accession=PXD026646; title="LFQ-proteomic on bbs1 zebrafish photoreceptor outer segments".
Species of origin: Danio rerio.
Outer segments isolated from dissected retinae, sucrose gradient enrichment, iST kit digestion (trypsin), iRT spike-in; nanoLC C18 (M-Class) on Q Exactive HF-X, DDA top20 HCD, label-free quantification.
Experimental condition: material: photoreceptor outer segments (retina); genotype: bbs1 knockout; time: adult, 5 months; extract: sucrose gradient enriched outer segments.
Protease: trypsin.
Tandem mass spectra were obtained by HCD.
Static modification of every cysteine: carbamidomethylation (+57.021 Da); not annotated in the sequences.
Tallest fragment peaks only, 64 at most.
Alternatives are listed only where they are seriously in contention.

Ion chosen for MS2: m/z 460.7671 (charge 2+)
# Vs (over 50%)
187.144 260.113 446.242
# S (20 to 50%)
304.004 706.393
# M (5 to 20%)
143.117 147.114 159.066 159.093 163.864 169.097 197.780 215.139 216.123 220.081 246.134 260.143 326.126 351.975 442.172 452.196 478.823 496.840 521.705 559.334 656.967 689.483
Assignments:
y1+ 147.114
int(PA) 169.097
a2+ 187.144
b2+ 215.139
y2-H2O+ 260.143
y4+ 446.242
y5+ 559.334
y6+ 706.393
Top hit: TLFLPAMK (confident, 98%)
Modified residues: none; Chemical formula: C44H73N9O10S; Monoisotopic mass: 919.5201 Da; Matched intensity: 44%; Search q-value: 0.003; Protein: AP complex subunit beta (ap1b1, A0A8M2BCE3); Position in protein: 767-774; Species: Danio rerio; Observed mass: 919.520 Da